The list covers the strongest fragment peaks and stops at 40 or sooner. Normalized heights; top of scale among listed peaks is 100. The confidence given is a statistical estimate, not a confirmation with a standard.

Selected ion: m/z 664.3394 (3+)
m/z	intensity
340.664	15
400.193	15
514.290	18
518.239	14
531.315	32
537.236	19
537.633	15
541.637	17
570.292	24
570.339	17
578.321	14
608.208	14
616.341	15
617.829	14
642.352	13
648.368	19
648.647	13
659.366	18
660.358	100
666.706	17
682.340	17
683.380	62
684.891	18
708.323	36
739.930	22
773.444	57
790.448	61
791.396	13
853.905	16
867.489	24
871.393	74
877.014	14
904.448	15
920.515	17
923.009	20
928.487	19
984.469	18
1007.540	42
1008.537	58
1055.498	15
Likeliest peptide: ALEHQEYISFLEDLKR
Confidence: 90%
PTMs: none
Monoisotopic mass: 1990.0160 Da
Error: -9.8 ppm
Intensity explained: 39%
Cleavages seen: 7 of 15
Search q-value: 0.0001
Measured neutral mass: 1989.996 Da
Specificity: one end was not made by the enzyme
Order not fixed by the main ion series: A1-E6, D13-R16
Peak identities: 514.29 is y4-NH3; 531.32 is y4; 642.35 is y10²⁺; 660.36 is y5; 708.32 is b6; 773.44 is y6; 871.39 is b7; 920.52 is y7; 984.47 is b8; 1007.54 is y8

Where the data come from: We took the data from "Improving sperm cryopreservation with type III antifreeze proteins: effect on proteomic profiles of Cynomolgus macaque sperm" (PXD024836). Sample details: organism: Macaca fascicularis; material: sperm. Proteins were digested with trypsin. Measurements were performed with timsTOF Pro as the instrument.